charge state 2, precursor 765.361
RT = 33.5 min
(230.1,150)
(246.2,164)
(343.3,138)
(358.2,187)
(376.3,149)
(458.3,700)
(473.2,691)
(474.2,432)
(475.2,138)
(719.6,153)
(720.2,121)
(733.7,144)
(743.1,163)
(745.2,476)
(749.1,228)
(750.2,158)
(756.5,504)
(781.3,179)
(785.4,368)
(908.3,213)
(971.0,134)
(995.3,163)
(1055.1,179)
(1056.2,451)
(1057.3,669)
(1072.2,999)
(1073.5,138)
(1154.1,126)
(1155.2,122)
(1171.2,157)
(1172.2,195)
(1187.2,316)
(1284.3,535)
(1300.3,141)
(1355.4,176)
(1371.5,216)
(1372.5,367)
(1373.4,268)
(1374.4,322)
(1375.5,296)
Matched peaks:
246.2  y2+
785.4  y6+
971.0  y8+
1072.2  y9+
1187.2  y10+
343.3  b1+
458.3  b2+
745.2  b5+
908.3  b6+
995.3  b7+
1284.3  b9+
1355.4  b10+
358.2  y3-NH3+
756.5  prec-H2O++
First choice: [TMT6plex]-LDTGEYSC[Carbamidomethyl]EAR
P(correct): 99%
Modified residues: a TMT 6/10/11-plex tag on the N-terminus and carbamidomethylation on C8
Elemental formula: C60[13C]4H101N16[15N]O24S
Protein: Junctional adhesion molecule B (JAM2, P57087)
Protein positions: 207-217
Taxon: Homo sapiens
Precursor neutral mass: 1528.707 Da

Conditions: Derived from Homo sapiens. Experimental condition: run type: fraction series; material: hiPSC-derived pancreatic endocrine cells and adult pancreatic islets (mixed in TMT pool); extract: basic pH reversed-phase peptide fraction. Cleavage enzyme: trypsin. Mass spectrometer: Orbitrap Fusion. Fragmentation method: CID. Fragments were measured at unit resolution, so match them within 0.5 m/z.